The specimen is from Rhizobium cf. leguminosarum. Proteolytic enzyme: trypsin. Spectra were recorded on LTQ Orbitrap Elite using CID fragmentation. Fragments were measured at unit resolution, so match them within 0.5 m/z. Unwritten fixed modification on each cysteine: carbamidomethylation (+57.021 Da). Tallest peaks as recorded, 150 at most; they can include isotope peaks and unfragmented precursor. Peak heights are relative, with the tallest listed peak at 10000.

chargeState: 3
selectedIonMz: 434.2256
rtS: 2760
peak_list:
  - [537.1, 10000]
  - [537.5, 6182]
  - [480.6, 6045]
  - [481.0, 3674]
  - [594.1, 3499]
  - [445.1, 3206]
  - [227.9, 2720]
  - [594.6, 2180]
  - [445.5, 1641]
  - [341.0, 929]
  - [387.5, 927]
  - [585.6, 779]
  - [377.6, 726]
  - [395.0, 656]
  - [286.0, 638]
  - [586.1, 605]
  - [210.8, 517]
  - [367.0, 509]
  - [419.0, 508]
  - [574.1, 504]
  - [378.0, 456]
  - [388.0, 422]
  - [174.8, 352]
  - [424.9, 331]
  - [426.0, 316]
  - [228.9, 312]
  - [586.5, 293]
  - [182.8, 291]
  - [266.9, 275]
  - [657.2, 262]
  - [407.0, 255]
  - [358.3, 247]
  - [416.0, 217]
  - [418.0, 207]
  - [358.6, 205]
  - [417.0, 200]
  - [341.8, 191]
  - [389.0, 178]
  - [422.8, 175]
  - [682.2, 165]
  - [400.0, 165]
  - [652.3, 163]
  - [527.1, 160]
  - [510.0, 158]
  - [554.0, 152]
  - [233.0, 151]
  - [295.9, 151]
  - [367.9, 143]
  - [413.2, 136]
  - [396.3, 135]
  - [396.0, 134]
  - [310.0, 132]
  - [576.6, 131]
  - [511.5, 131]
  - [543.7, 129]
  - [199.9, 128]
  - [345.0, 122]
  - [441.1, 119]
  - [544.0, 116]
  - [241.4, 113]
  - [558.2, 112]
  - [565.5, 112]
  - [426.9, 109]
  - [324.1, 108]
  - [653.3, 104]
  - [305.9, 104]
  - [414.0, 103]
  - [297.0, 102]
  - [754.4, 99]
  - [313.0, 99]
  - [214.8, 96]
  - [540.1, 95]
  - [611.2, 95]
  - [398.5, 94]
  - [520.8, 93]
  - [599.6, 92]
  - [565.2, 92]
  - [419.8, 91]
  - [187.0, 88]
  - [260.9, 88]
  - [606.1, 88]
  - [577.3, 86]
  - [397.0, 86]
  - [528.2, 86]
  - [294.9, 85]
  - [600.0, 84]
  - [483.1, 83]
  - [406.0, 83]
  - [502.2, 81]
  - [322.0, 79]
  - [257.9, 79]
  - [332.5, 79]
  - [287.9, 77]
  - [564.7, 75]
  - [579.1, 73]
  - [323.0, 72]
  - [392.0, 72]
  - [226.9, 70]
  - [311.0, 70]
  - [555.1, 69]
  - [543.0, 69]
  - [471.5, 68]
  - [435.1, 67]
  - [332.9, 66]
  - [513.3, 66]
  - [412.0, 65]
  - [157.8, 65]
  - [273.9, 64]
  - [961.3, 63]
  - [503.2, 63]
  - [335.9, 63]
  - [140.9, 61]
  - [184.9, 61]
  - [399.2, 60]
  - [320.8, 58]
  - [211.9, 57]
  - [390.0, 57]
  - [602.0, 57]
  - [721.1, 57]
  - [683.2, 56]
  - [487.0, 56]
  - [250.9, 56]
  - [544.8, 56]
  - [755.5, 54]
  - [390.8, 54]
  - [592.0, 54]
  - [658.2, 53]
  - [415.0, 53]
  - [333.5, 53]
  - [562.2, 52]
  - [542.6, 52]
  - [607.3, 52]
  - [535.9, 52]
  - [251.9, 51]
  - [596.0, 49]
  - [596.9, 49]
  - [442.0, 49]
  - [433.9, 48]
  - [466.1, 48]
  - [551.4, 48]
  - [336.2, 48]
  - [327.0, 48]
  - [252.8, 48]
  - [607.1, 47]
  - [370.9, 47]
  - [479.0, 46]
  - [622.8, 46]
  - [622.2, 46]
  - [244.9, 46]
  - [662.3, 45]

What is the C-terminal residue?
It is arginine (R).

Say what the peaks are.
- 174.8: y1
- 387.5: y6^2
- 445.1: y7^2
- 480.6: y8^2
- 537.1: y9^2
- 594.1: y10^2
- 227.9: b2
- 341.0: b3
- 210.8: b2-NH3
- 395.0: b4-NH3
- 396.0: b4-NH3 iso1

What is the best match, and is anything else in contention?
  INIADYEHAVR (0.99)

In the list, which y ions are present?
y1, y6, y7, y8, y9 and y10.

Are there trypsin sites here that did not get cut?
Count: 0.